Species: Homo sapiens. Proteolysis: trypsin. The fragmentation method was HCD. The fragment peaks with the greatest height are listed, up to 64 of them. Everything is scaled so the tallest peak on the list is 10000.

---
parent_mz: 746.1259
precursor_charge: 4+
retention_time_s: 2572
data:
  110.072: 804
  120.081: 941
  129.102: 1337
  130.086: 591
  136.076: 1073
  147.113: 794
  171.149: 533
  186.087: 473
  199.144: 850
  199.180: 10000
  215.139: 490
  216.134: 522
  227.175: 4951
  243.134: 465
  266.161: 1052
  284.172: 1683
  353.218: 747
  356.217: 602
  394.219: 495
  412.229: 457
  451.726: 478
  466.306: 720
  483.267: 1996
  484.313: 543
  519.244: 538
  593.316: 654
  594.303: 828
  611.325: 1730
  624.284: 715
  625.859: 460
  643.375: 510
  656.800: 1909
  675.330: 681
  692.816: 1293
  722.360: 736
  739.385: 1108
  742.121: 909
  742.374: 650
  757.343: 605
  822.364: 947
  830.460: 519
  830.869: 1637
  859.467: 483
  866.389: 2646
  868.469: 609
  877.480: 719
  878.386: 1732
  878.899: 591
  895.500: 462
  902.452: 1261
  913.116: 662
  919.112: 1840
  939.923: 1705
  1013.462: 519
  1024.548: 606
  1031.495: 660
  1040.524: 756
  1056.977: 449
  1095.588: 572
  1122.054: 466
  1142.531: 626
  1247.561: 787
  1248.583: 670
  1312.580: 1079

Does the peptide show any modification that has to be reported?
None to report.

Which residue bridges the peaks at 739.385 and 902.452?
The two peaks differ by 163.067; this matches tyrosine (Y), residue mass 163.063.

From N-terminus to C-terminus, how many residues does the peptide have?
Peptide length = 25 residues.

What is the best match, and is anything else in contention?
LLESKKGLSFFAFEHSEEYQQAQHK
Confidence: 0.99
Close rivals: none found

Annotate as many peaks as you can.
147.113 → y1 +K
284.172 → y2 +H
412.229 → y3 +Q
483.267 → y4 +A
611.325 → y5 +Q
739.385 → y6 +Q
902.452 → y7 +Y
451.726 → y7(2+)
1031.495 → y8 +E
1247.561 → y10 +SE
624.284 → y10(2+)
692.816 → y11(2+) +H
757.343 → y12(2+) +E
830.869 → y13(2+) +F
866.389 → y14(2+) +A
939.923 → y15(2+) +F
1013.462 → y16(2+) +F
1056.977 → y17(2+) +S
919.112 → y23(3+)
227.175 → b2 +LL
356.217 → b3 +E
625.859 → b11(2+)
1040.524 → b18(2+)
1122.054 → b19(2+) +Y
129.102 → y1-H2O
130.086 → y1-NH3
266.161 → y2-H2O
394.219 → y3-H2O
594.303 → y5-NH3
722.360 → y6-NH3
1142.531 → y9-H2O
822.364 → y13-NH3(2+)
199.180 → a2
215.139 → internal LE-CO
216.134 → internal SK
243.134 → internal LE
110.072 → imm H
120.081 → imm F
136.076 → imm Y

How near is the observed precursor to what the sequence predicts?
Theoretical m/z = 746.1253, thus error = +0.9 ppm.

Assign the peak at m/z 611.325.
m/z 611.325, ion y5, the last 5 residues (QAQHK), charge 1+.